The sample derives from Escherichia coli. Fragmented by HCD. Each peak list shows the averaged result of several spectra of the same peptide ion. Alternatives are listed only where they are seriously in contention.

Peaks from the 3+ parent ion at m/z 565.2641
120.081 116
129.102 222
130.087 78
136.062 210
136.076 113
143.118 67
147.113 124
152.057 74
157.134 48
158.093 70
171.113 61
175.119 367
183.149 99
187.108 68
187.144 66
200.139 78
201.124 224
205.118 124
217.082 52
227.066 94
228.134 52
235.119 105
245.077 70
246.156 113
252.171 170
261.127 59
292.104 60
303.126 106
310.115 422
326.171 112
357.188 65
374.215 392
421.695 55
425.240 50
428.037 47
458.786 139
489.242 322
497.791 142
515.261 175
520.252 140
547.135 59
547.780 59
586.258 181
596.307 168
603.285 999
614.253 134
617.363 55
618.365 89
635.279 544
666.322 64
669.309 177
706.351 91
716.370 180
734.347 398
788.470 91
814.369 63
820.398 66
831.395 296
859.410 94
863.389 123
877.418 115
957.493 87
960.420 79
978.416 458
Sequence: DGHPIDVEDINDQAR
Estimated confidence: near certain, 99%
Formula: C69H108N22O28 | Calculated monoisotopic mass: 1692.7703 Da | Explained intensity: 62% | Bonds covered: 11 of 14 | Stretches of unproven order: D1-H3, P4-I5
Peak assignments: y5 at 603.285, b6 at 635.279, b9 at 978.416, b3 at 310.115, b7 at 734.347, y3 at 374.215, y1 at 175.119, y4 at 489.242, y7 at 831.395, y5-NH3 at 586.258, y6 at 716.370, int. PIDVED at 669.309, b5 at 520.252, b8 at 863.389, y2 at 246.156, int. PID at 326.171, int. HP at 235.119, int. ED-H2O at 227.066, a7 at 706.351, int. IN-CO at 200.139, int. ED at 245.077, y1-NH3 at 158.093, y3-NH3 at 357.188, y7-NH3 at 814.369, b3-H2O at 292.104, int. ED-CO at 217.082, int. IN at 228.134, int. PIDV at 425.240